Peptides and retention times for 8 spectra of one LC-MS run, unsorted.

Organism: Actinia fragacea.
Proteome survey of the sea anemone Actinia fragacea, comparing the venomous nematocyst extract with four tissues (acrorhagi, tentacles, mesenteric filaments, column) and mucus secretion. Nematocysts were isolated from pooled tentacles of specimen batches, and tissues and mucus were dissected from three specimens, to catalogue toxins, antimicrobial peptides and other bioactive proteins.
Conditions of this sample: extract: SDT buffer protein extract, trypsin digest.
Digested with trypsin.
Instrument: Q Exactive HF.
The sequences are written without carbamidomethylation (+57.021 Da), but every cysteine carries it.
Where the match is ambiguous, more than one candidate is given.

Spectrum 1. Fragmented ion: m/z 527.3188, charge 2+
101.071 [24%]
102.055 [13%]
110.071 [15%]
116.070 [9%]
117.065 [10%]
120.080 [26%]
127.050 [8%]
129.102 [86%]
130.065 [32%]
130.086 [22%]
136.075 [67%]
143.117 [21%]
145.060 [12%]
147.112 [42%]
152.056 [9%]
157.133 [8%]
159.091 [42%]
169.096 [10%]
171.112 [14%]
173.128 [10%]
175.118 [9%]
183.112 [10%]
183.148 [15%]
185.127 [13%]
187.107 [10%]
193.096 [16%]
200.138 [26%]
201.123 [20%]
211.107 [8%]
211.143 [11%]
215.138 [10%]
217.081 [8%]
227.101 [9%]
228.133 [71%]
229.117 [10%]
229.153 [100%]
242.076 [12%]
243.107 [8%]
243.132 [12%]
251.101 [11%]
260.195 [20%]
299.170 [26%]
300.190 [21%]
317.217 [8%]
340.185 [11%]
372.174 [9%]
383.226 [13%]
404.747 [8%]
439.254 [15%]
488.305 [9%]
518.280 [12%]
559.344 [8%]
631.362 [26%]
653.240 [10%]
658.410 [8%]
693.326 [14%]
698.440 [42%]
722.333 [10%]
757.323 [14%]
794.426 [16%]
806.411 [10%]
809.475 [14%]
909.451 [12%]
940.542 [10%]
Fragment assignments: 147.112 y1 | 260.195 y2 | 488.305 y4 | 698.440 y6 | 940.542 y8 | 228.133 b2 | 129.102 y1-H2O | 130.086 y1-NH3 | 809.475 y7-NH3 | 404.747 y7-H2O 2+ | 211.107 b2-NH3 | 200.138 a2 | 340.185 internal PIE | 439.254 internal PIEV | 101.071 Q immonium | 102.055 E immonium
Best match: LNQPIEVLK
Estimated confidence: 0.99
tR = 36.1 min

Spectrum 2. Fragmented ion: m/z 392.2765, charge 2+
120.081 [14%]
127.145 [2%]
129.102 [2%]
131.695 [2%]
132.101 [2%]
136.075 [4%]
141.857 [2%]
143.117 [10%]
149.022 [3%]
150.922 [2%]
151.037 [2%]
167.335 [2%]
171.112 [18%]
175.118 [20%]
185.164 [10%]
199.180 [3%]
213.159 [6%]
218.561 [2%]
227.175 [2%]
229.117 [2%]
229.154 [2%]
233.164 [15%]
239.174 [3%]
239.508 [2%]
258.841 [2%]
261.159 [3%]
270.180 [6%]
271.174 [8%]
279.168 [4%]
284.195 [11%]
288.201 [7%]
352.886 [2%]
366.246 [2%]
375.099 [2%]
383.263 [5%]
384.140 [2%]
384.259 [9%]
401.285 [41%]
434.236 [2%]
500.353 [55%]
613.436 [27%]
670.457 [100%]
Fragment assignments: 175.118 y1 | 288.201 y2 | 401.285 y3 | 500.353 y4 | 613.436 y5 | 670.457 y6 | 171.112 b2 | 284.195 b3 | 383.263 b4 | 271.174 y2-NH3 | 384.259 y3-NH3 | 143.117 a2 | 185.164 internal LV-CO | 199.180 internal LL-CO | 213.159 internal LV | 227.175 internal LL | 270.180 internal GLV
Best match: LGLVLLR
Estimated confidence: 0.99
tR = 51.0 min

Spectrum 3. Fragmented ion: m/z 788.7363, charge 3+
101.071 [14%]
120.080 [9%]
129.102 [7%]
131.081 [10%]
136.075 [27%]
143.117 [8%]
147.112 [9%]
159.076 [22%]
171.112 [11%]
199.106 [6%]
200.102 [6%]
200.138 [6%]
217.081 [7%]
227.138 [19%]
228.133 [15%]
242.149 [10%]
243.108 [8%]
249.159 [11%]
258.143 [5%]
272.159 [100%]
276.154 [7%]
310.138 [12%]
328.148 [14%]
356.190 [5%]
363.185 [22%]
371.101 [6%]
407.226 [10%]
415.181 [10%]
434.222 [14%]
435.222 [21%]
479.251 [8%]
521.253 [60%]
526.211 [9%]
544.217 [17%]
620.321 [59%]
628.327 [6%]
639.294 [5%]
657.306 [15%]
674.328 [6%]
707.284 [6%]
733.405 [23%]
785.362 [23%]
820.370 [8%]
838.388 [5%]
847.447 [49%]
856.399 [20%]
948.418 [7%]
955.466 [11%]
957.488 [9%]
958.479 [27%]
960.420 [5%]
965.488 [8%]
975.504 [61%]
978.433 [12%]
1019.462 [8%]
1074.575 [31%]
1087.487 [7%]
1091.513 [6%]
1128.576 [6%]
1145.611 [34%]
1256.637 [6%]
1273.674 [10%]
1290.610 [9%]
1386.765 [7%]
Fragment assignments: 147.112 y1 | 276.154 y2 | 363.185 y3 | 434.222 y4 | 521.253 y5 | 620.321 y6 | 733.405 y7 | 847.447 y8 | 975.504 y9 | 1074.575 y10 | 1145.611 y11 | 1273.674 y12 | 965.488 y18 2+ | 159.076 b2 | 272.159 b3 | 435.222 b4 | 978.433 b9 | 1091.513 b10 | 1290.610 b12 | 129.102 y1-H2O | 258.143 y2-H2O | 957.488 y9-H2O | 958.479 y9-NH3 | 479.251 y9-H2O 2+ | 1128.576 y11-NH3 | 1256.637 y12-NH3 | 628.327 y12-H2O 2+ | 960.420 b9-H2O | 131.081 a2 | 407.226 a4 | 143.117 internal AV-CO | 171.112 internal AV | 199.106 internal PT | 200.102 internal QA | 200.138 internal VQ-CO | 217.081 internal ES | 228.133 internal VQ | 242.149 internal LQ | 243.108 internal QN | 310.138 internal PTE-H2O | 328.148 internal PTE | 356.190 internal QNI | 415.181 internal PTES | 657.306 internal PTESEL | 101.071 Q immonium | 136.075 Y immonium
Best match: SAIYPTESELQAVQNIVSASEK
Estimated confidence: 0.99
tR = 74.1 min

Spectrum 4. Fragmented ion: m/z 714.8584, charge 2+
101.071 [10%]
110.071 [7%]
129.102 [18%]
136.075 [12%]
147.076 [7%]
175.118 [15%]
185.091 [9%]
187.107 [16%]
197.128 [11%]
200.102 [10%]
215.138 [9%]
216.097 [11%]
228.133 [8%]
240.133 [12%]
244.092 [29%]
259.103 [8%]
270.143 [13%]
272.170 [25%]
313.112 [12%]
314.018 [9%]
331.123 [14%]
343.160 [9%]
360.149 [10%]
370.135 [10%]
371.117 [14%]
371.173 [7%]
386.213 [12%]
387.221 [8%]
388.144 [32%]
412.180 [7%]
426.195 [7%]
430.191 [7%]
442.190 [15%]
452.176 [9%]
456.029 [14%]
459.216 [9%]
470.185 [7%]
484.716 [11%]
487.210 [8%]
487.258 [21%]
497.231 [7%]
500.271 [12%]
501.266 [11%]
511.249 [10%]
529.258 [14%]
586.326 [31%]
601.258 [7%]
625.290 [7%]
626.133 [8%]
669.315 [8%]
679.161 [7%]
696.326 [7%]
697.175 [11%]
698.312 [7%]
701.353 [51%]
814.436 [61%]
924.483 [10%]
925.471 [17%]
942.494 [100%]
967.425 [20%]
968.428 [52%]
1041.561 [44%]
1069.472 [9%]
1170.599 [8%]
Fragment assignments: 175.118 y1 | 272.170 y2 | 386.213 y3 | 487.258 y4 | 586.326 y5 | 701.353 y6 | 814.436 y7 | 942.494 y8 | 1041.561 y9 | 1170.599 y10 | 259.103 b3 | 388.144 b4 | 487.210 b5 | 924.483 y8-H2O | 925.471 y8-NH3 | 370.135 b4-H2O | 371.117 b4-NH3 | 470.185 b5-NH3 | 360.149 a4 | 459.216 a5 | 216.097 internal TN | 228.133 internal VQ | 244.092 internal NE | 313.112 internal SNE-H2O | 331.123 internal SNE | 343.160 internal NEV | 430.191 internal SNEV | 101.071 Q immonium
Best match: GSNEVQLDVTNPR
Estimated confidence: 0.99
tR = 30.9 min

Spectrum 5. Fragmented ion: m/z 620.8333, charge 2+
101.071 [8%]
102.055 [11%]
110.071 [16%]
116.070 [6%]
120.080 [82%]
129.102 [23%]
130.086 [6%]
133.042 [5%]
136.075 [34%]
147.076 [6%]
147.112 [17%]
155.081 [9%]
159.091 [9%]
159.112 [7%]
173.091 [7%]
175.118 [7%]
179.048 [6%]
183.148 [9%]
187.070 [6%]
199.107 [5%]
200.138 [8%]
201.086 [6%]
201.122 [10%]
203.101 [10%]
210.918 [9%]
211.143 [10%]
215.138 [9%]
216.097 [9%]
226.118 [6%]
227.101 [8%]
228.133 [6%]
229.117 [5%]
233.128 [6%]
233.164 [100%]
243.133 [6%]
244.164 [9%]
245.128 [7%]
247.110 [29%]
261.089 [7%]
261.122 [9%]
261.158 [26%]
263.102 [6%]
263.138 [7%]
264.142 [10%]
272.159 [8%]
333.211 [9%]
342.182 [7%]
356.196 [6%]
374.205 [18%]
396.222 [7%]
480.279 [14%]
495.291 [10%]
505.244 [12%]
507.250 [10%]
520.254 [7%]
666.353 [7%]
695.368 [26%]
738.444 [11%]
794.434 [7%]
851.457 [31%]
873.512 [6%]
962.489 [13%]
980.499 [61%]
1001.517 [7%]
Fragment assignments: 147.112 y1 | 333.211 y3 | 480.279 y4 | 695.368 y6 | 794.434 y7 | 851.457 y8 | 980.499 y9 | 261.158 b2 | 129.102 y1-H2O | 130.086 y1-NH3 | 962.489 y9-H2O | 233.164 a2 | 187.070 internal EG | 215.138 internal IE-CO | 216.097 internal SQ | 243.133 internal IE | 101.071 Q immonium | 102.055 E immonium | 120.080 F immonium
Best match: FIEGVSQFSVK
Estimated confidence: 0.99
tR = 46.2 min

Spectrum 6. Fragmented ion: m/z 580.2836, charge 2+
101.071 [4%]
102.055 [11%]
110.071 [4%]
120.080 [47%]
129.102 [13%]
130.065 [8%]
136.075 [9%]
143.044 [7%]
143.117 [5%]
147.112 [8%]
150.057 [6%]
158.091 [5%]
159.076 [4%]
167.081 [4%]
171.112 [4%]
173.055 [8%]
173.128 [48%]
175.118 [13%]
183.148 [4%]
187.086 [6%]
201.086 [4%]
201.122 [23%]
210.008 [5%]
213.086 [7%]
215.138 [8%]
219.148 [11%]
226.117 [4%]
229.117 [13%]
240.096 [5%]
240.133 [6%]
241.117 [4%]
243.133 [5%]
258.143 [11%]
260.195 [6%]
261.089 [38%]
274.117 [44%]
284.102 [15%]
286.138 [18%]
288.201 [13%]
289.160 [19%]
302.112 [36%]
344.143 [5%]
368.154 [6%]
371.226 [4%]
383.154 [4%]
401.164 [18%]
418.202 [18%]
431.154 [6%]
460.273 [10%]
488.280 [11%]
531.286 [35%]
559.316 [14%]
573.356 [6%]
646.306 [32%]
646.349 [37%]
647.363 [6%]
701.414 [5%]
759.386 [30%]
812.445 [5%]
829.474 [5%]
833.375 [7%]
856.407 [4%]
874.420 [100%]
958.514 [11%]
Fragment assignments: 175.118 y1 | 289.160 y3 | 418.202 y4 | 531.286 y5 | 646.306 y6 | 874.420 y8 | 173.055 b2 | 286.138 b3 | 401.164 b4 | 158.091 y1-NH3 | 856.407 y8-H2O | 383.154 b4-H2O | 258.143 a3 | 344.143 internal DLD | 102.055 E immonium
Best match: DGIDLDIEGGR
Estimated confidence: 0.99
tR = 47.9 min

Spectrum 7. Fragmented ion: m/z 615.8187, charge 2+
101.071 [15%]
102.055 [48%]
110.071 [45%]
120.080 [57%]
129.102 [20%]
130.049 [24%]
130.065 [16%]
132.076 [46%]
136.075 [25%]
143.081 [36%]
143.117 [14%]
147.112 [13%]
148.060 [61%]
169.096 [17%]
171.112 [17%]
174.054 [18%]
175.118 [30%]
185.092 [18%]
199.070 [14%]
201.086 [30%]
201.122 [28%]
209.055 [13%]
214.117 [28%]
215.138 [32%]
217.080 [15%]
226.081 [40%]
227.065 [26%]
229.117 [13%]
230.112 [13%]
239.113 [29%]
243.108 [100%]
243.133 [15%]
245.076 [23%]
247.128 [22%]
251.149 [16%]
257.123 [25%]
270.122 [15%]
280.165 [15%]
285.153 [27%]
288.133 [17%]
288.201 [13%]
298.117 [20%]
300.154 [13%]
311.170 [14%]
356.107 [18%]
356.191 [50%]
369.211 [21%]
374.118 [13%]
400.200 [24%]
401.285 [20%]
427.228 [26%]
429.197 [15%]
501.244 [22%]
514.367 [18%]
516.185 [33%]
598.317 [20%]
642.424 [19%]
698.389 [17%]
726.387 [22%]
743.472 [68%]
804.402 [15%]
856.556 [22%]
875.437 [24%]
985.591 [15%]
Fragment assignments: 400.200 y3 | 501.244 y4 | 804.402 y7 | 875.437 y8 | 243.108 b2 | 356.191 b3 | 427.228 b4 | 226.081 b2-NH3 | 101.071 Q immonium | 110.071 H immonium | 120.080 F immonium
Best match: NQIAGFVTHLM
Estimated confidence: 0.99
tR = 62.1 min

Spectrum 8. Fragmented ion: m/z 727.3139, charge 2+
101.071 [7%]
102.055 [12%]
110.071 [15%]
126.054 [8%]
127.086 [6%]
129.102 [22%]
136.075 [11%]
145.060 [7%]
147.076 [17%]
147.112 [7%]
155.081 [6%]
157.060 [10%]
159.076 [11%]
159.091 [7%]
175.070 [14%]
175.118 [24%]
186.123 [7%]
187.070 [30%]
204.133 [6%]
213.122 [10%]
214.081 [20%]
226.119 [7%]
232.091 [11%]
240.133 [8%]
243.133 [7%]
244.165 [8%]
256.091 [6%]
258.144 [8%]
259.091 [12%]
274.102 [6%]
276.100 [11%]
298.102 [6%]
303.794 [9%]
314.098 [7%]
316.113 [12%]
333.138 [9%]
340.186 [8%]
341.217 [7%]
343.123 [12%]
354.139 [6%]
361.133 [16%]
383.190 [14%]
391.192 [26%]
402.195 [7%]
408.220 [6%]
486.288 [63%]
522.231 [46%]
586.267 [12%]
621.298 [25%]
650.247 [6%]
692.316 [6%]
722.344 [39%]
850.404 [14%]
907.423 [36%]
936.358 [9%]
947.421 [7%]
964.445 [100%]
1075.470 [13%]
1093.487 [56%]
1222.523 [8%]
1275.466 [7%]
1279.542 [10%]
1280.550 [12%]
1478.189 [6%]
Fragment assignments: 175.118 y1 | 391.192 y3 | 522.231 y4 | 621.298 y5 | 722.344 y6 | 850.404 y7 | 907.423 y8 | 964.445 y9 | 1093.487 y10 | 1222.523 y11 | 1279.542 y12 | 175.070 b2 | 232.091 b3 | 361.133 b4 | 947.421 y9-NH3 | 1075.470 y10-H2O | 157.060 b2-H2O | 214.081 b3-H2O | 343.123 b4-H2O | 147.076 a2 | 333.138 a4 | 145.060 internal SG | 159.076 internal GE-CO | 187.070 internal GE | 256.091 internal SGE-H2O | 259.091 internal EE | 274.102 internal SGE | 298.102 internal GEE-H2O | 316.113 internal GEE | 101.071 Q immonium | 102.055 E immonium | 1280.550 y12 M+1
Best match: SSGEEGGQTVMSER
Estimated confidence: 0.99
tR = 16.6 min